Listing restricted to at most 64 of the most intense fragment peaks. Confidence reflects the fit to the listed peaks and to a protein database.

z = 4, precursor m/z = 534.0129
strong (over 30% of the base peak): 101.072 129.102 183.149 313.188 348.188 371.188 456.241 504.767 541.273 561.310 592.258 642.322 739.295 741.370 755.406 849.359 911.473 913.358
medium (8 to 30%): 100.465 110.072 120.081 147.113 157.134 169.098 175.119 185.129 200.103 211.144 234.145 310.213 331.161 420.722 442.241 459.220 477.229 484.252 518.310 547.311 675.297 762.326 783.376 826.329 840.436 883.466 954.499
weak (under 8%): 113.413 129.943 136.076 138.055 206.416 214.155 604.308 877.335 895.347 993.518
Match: KFAQEHVAPLVSSM(+15.99)DENSK (0.99)
Modifications: oxidation on M14
Theoretical neutral mass: 2132.0208 Da
Mass error: +0.8 ppm
Bond coverage: 14 of 18
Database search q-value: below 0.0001
Source protein: Short/branched chain specific acyl-CoA dehydrogenase, mitochondrial (Acadsb, Q9DBL1)
Location: 70-88
Species: Mus musculus
Precursor neutral mass: 2132.022 Da
Peak identities: 456.241 = b8(2+), 911.473 = b8, 183.149 = internal PL-CO, 592.258 = y5, 129.102 = y1-H2O, 913.358 = y8, 741.370 = b6, 849.359 = y8-CH4SO, 504.767 = b9(2+), 561.310 = b10(2+), 348.188 = y3, 739.295 = y6, 371.188 = b6(2+), 101.072 = immonium Q, 826.329 = y7, 110.072 = immonium H, 147.113 = y1, 234.145 = y2, 211.144 = internal PL, 762.326 = y7-CH4SO, 420.722 = b7(2+), 120.081 = immonium F, 200.103 = internal AQ, 477.229 = y4, 840.436 = b7, 675.297 = y6-CH4SO, 459.220 = y4-H2O, 331.161 = y3-NH3, 310.213 = internal PLV, 169.098 = internal AP, 895.347 = y8-H2O, 604.308 = b5

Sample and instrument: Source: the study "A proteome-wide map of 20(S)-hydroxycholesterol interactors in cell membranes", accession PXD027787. Taxonomy: Mus musculus. Conditions of this sample: strain: NIH3T3; material: cell lysate; extract: biotinylated 20(S)-hydroxycholesterol probe pulldown. Cleaved with trypsin. Method used for fragmentation: HCD.